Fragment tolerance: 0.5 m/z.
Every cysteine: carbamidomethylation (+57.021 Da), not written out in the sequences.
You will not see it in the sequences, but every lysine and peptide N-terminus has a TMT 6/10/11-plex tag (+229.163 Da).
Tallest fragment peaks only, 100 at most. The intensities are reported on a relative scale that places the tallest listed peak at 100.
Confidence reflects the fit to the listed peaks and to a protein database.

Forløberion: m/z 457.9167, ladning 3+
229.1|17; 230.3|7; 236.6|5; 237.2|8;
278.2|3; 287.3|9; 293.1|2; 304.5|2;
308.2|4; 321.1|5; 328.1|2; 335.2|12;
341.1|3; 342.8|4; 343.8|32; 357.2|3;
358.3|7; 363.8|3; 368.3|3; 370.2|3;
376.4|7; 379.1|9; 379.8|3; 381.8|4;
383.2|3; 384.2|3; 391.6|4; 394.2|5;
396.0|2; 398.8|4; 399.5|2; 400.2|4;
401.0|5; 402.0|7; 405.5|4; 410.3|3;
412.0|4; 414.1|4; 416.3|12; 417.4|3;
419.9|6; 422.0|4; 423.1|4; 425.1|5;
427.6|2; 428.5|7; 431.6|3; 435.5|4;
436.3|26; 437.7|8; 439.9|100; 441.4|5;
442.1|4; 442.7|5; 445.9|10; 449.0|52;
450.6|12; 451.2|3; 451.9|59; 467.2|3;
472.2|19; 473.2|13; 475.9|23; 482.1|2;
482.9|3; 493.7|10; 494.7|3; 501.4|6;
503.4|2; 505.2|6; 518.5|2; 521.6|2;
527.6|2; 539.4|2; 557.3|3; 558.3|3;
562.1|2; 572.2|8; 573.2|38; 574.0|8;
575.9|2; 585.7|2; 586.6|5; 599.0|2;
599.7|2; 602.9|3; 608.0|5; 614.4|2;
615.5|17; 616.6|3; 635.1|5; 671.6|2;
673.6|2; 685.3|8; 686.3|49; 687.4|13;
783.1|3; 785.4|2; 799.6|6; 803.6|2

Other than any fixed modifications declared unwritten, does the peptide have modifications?
The answer is no.

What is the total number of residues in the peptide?
The peptide has 10 residues.

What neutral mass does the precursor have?
Mass (neutral) 1370.728 Da, computed as (m/z − 1.00728) × 3.

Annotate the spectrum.
- 451.9: precursor-H2O^3+
- 686.3: y5
- 573.2: y4
- 343.8: y5^2+ or b5^2+
- 436.3: y7^2+
- 472.2: y3
- 687.4: y5 isotope
- 450.6: b7^2+
- 335.2: y2
- 287.3: y4^2+
- 379.1: y6^2+
- 574.0: y4 isotope

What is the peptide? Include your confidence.
1. ATVNALTHCR: firm, 99%

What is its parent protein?
ARF guanine-nucleotide exchange factor 2 (GEA2, P39993), residues 144 to 153.

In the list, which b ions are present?
b7.

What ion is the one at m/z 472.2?
It is y3 at m/z 472.2: the last 3 residues (HCR), charge 1+.

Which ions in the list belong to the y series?
y2, y3, y4, y5, y6 and y7.